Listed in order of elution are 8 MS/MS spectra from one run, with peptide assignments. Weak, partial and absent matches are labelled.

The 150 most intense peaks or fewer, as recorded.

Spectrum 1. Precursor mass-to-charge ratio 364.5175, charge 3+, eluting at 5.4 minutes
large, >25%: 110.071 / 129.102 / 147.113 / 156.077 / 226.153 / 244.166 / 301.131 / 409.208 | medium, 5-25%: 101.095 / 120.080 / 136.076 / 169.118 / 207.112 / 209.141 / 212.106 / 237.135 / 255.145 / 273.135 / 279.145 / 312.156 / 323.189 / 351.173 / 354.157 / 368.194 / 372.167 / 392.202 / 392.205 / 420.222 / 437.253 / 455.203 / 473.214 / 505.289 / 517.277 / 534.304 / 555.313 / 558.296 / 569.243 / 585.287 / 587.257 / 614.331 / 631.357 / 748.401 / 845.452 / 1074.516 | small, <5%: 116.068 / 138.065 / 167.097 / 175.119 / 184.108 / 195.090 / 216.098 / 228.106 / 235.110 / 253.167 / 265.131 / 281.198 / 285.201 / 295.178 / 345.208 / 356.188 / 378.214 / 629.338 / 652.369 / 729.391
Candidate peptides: {"HYATNIHVH": "99%"}
Modified residues: none
Order not shown by the fragments: H1-Y2
Fragment ions: imm H at 110.07, imm Y at 136.08, y1-H2O at 138.07, y1 at 156.08, b4-H2O++ at 228.11, y2-H2O at 237.14, y2 at 255.15, a2 at 273.14, b2 at 301.13, b3-H2O at 354.16, b3 at 372.17, y3 at 392.21, b4-H2O at 455.20, b4 at 473.21, y4 at 505.29, b5-H2O at 569.24, b5 at 587.26

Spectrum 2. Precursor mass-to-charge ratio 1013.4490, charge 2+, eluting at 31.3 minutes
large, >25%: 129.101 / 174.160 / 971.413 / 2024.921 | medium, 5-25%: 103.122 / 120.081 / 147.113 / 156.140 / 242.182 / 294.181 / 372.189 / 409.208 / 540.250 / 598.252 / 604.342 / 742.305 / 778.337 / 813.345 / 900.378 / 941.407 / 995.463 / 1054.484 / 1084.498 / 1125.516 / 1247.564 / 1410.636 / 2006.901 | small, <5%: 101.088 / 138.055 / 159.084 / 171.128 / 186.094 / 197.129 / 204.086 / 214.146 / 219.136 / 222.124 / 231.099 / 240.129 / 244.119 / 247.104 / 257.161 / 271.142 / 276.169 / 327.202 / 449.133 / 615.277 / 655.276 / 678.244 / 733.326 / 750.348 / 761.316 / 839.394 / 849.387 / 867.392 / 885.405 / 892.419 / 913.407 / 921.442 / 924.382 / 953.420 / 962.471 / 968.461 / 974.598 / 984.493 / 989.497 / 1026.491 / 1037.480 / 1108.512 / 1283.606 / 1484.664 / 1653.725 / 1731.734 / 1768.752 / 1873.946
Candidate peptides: {"KQDNEYYIASASDMDFK with an M+1 precursor": "99%"}
Modified residues: none
Order not shown by the fragments: K1-Q2, N4-E5
Fragment ions: imm F at 120.08, y1-H2O at 129.10, y1 at 147.11, b2 at 257.16, y2-H2O at 276.17, y2 at 294.18, b3 at 372.19, y3 at 409.21, internal SDMD at 449.13, y4 at 540.25, b5-NH3 at 598.25, b5 at 615.28, y5 at 655.28, y6 at 742.31, b6-NH3 at 761.32, b6 at 778.34, y7 at 813.35, y8 at 900.38, a7 at 913.41, b7-NH3 at 924.38, b7 at 941.41, y9 at 971.41, a8 at 1026.49, b8 at 1054.48, y10 at 1084.50, b9 at 1125.52, y11 at 1247.56, y12 at 1410.64, y14 at 1653.73, b15 at 1731.73, y15 at 1768.75

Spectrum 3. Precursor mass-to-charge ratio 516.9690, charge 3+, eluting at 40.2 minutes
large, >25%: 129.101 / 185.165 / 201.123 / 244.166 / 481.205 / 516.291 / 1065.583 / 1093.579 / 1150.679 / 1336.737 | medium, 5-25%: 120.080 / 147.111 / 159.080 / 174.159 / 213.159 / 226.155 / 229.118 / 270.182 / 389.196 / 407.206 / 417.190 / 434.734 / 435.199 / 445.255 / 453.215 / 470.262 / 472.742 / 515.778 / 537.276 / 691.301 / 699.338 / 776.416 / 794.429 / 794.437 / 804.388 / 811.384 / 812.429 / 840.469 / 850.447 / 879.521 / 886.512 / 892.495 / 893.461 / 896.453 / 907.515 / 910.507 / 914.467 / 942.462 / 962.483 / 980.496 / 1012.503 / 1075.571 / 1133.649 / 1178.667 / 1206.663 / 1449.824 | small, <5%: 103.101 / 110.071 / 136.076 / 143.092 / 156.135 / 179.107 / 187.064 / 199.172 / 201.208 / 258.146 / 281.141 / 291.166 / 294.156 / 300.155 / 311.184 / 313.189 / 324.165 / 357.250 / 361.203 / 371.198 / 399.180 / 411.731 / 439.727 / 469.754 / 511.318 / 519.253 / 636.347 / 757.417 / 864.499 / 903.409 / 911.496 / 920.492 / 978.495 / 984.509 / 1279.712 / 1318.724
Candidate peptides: {"VIGEPGRPWISLPK": "99%"}
Modified residues: none
Order not shown by the fragments: P5-S11
Fragment ions: y1-H2O at 129.10, y1 at 147.11, a2 at 185.17, b2 at 213.16, y2-H2O at 226.16, y2 at 244.17, b3 at 270.18, internal IGE at 300.16, internal PGR at 311.18, y3 at 357.25, y10-NH3 at 1133.65, y10 at 1150.68, y11 at 1279.71, y12-H2O at 1318.72, y12 at 1336.74, y13 at 1449.82

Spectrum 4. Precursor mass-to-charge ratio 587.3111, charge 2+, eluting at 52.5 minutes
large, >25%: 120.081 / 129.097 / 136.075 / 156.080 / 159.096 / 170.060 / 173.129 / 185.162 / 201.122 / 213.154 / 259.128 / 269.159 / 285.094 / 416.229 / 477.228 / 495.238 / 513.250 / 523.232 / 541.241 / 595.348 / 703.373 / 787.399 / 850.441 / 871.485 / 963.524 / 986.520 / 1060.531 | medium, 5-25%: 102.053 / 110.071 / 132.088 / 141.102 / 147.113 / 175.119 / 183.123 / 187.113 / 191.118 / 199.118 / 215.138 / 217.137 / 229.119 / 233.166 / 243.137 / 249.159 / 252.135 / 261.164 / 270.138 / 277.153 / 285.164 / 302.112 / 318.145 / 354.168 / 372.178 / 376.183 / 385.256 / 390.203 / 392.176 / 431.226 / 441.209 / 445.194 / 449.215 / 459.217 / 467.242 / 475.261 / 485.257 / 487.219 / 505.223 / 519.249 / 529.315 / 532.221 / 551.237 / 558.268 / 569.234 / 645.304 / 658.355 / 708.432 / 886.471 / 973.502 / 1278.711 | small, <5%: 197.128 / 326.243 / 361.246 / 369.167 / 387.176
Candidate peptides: {"ISSVEEIFLH": "99%"}
Modified residues: none
Order not shown by the fragments: L9-H10
Fragment ions: imm E at 102.05, imm H at 110.07, imm F at 120.08, a2 at 173.13, b2 at 201.12, y2 at 269.16, y3 at 416.23, y4 at 529.32, b6 at 645.30, y5 at 658.36, y6 at 787.40, y7 at 886.47, y8 at 973.50, y9 at 1060.53

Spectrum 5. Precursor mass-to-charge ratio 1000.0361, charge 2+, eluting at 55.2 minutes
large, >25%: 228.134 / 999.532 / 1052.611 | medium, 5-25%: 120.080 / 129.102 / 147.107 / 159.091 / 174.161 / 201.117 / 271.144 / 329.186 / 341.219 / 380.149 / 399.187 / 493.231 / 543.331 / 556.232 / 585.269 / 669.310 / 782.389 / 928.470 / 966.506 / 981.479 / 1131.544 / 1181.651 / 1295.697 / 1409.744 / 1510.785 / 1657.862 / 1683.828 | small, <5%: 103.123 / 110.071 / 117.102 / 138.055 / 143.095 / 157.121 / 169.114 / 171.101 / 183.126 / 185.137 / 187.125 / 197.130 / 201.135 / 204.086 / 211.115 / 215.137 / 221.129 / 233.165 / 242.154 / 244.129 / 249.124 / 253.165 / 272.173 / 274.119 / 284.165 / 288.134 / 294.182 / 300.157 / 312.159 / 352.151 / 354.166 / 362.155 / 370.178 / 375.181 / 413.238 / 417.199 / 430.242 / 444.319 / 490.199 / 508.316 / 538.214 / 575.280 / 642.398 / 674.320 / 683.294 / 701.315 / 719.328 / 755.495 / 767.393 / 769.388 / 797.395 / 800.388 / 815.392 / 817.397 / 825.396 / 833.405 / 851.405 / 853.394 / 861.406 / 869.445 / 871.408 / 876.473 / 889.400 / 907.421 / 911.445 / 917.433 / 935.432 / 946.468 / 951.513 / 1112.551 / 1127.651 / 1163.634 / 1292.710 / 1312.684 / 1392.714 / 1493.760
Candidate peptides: {"VQLFTNNEPAEIVLTGPR with an M+1 precursor": "99%"}
Modified residues: none
Order not shown by the fragments: V1-Q2, P9-I12, T15-G16, P17-R18
Fragment ions: imm F at 120.08, b2 at 228.13, y2 at 272.17, b3 at 341.22, internal AEIV at 413.24, y4 at 430.24, y5 at 543.33, y6 at 642.40, b7-NH3 at 800.39, b8-H2O at 928.47, b8 at 946.47, prec++ at 999.53, y10 at 1052.61, y11-H2O at 1163.63, y11 at 1181.65, y12 at 1295.70, y13-NH3 at 1392.71, y13 at 1409.74, y14-NH3 at 1493.76, y14 at 1510.79, y15 at 1657.86

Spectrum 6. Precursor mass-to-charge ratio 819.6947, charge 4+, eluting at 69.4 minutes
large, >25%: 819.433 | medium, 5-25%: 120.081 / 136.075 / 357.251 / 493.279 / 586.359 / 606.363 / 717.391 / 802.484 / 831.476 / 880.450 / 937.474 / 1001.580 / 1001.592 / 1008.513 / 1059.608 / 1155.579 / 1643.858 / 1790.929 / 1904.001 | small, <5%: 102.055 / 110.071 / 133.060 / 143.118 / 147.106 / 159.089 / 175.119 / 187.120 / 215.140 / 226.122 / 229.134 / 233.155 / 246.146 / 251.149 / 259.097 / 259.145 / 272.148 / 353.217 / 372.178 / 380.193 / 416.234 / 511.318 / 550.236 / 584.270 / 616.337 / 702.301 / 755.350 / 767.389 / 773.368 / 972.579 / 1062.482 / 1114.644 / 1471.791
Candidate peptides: {"LHEILPQLGIEEIFGDNANLSGITN[+0.9840]TKPLK": "75%"}
Fragment ions: imm E at 102.06, imm H at 110.07, imm F at 120.08, internal IT at 215.14, b2 at 251.15, y3 at 357.25, internal IEE at 372.18, b3 at 380.19, b7++ at 416.23, b4 at 493.28, b5 at 606.36, b7 at 831.48, y9 at 972.58, b9 at 1001.58, y19-NH3++ at 1008.51, y10 at 1059.61, b10 at 1114.64, y14 at 1471.79, y16 at 1643.86, y17 at 1790.93, y18 at 1904.00

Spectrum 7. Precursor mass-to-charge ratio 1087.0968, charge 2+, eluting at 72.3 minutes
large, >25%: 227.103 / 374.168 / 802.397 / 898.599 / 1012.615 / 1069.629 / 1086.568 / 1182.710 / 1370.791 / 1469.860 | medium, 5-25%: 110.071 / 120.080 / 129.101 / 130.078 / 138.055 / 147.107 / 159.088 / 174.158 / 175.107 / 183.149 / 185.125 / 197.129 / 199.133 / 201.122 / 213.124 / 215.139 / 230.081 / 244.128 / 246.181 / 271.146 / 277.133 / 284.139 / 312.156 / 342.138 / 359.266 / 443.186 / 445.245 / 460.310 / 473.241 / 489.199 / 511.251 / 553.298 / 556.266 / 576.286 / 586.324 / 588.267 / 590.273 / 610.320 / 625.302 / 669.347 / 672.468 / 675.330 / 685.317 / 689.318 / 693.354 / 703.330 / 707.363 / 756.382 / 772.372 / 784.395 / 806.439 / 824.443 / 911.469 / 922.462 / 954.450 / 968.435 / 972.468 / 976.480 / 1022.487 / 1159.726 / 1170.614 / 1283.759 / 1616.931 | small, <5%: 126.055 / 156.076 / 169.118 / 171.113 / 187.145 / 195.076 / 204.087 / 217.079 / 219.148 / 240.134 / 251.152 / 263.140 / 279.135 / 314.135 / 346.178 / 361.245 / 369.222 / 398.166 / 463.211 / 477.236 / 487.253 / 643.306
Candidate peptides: {"LTDPEFVSTLGPQDLVTIVK with an M+1 precursor": "99%"}
Modified residues: none
Order not shown by the fragments: L1-T2, D3-E5, P12-D14, L15-V16, V19-K20
Fragment ions: imm F at 120.08, y1-H2O at 129.10, internal LG at 171.11, a2 at 187.15, b2-H2O at 197.13, internal VT at 201.12, b2 at 215.14, internal PE at 227.10, y2 at 246.18, b3-H2O at 312.16, internal TDP at 314.14, y3 at 359.27, internal GPQD at 398.17, y4 at 460.31, internal PEFV at 473.24, internal DPEF at 489.20, internal PQDLV at 553.30, b5 at 556.27, y6 at 672.47, b6-H2O at 685.32, b6 at 703.33, b7-H2O at 784.40, b7 at 802.40, b9-H2O at 972.47, y9 at 1012.62, y10 at 1069.63, y11 at 1182.71, y12 at 1283.76, y13 at 1370.79, y14 at 1469.86, y15 at 1616.93

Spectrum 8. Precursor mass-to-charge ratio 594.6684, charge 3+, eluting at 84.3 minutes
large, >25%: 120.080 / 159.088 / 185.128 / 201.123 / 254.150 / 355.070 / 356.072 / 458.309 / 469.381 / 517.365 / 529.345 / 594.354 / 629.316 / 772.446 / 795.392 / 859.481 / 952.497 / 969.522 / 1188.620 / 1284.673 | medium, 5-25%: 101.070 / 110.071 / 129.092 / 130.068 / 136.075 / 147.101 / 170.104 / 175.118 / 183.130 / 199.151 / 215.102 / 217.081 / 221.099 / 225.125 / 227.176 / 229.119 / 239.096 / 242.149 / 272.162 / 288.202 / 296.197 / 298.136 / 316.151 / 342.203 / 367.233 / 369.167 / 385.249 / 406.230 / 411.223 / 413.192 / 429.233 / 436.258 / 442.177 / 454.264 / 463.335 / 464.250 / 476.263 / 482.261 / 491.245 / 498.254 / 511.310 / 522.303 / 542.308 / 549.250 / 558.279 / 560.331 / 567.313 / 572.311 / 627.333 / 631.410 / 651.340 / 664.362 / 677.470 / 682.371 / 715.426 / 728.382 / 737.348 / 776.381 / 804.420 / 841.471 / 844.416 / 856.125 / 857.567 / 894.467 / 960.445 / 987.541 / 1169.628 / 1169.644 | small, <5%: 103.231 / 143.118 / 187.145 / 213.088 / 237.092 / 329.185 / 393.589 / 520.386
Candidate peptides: {"LASIIDS[-18.0106]LQSGWAGILR": "70%", "LASIID[-18.0106]SLQSGWAGILR": "10%", "LASIIDSLQS[-18.0106]GWAGILR": "5%"}
Fragment ions (first sequence): imm Q at 101.07, y1 at 175.12, b2 at 185.13, internal AGI at 242.15, b3-H2O at 254.15, b3 at 272.16, y2 at 288.20, internal LQS at 329.19, internal IID at 342.20, b4-H2O at 367.23, b4 at 385.25, internal IIDS[-18.0106] at 411.22, internal SIID at 429.23, y4 at 458.31, y5 at 529.35, y10-NH3++ at 542.31, b7-H2O at 664.36, b7 at 682.37, y6 at 715.43, y7 at 772.45, y8-H2O at 841.47, y8 at 859.48, y9-H2O at 969.52, y9 at 987.54, y11 at 1169.64, y12 at 1284.67

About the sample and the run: Protease used: trypsin.